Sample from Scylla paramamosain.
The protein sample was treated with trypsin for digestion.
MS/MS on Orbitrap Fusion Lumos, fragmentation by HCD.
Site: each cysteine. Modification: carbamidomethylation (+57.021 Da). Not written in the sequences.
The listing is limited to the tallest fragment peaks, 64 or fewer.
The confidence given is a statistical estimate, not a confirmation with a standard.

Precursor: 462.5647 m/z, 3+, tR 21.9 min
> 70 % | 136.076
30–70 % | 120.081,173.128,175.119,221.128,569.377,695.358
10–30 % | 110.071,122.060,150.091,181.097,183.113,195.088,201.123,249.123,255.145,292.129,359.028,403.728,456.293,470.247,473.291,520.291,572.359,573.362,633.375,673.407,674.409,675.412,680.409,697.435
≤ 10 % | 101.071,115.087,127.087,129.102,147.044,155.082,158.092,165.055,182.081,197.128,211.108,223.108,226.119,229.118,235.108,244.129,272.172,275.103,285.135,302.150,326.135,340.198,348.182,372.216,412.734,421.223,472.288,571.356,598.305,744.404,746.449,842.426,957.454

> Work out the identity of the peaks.
175.119 y1+ +R, 470.247 y4+ +TGH, 598.305 y5+ +Q, 695.358 y6+ +P, 348.182 y6++, 842.426 y7+ +F, 957.454 y8+ +D, 201.123 b2+ +TV, 158.092 y1-NH3+, 183.113 b2-H2O+, 173.128 a2+, 101.071 imm. Q, 110.071 imm. H, 120.081 imm. F

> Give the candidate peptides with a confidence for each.
- TVEVDFPQTGHR (prob. 99%)